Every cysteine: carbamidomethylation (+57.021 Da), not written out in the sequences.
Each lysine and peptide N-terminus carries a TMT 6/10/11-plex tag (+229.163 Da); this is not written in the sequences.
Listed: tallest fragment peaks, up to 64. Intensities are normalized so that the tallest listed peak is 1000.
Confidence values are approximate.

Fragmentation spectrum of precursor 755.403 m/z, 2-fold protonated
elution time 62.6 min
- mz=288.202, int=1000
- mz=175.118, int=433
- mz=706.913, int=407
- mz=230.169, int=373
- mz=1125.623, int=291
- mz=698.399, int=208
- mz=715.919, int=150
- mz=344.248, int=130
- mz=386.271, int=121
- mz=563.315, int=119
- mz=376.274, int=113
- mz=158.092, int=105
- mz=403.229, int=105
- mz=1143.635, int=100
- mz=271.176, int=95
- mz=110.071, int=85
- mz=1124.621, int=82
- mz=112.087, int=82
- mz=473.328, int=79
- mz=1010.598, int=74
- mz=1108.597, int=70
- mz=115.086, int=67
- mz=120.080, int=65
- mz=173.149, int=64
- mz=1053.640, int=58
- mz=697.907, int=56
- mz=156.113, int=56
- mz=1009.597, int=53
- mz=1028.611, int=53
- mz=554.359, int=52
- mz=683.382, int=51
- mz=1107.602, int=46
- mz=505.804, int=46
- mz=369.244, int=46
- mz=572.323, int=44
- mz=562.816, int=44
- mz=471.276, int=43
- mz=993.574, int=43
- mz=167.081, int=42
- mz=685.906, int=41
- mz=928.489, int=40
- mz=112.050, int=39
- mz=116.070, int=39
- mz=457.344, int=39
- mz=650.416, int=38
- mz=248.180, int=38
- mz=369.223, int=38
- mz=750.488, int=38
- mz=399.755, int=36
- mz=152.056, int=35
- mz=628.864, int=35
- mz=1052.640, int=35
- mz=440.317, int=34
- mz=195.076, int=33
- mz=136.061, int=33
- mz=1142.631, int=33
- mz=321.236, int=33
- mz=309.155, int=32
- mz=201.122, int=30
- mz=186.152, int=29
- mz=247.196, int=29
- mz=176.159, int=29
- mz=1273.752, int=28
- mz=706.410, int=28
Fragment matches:
  112.087 immonium R-NH3
  158.092 y1-NH3
  175.118 y1
  230.169 tag ion
  271.176 y2-NH3
  288.202 y2
  386.271 b1
  403.229 y3
  457.344 a2
  554.359 b3-H3PO4
  562.816 b9-H3PO4 2+
  706.410 p-H3PO4 2+
  1009.597 b8-H3PO4
  1124.621 b9-H3PO4
Candidate: RVS(+79.97)LVGADDLR
Confidence: 99%
PTMs: phosphorylation on S3
Theoretical neutral mass: 1508.7915 Da
Matched intensity: 43%
Cleavages seen: 4 of 10
Organism: Homo sapiens
Observed mass: 1508.791 Da

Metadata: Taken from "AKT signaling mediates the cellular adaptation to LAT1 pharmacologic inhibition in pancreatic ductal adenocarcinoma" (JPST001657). The biological material was derived from Homo sapiens. Cleaved with trypsin. Acquisition instrument: Q Exactive.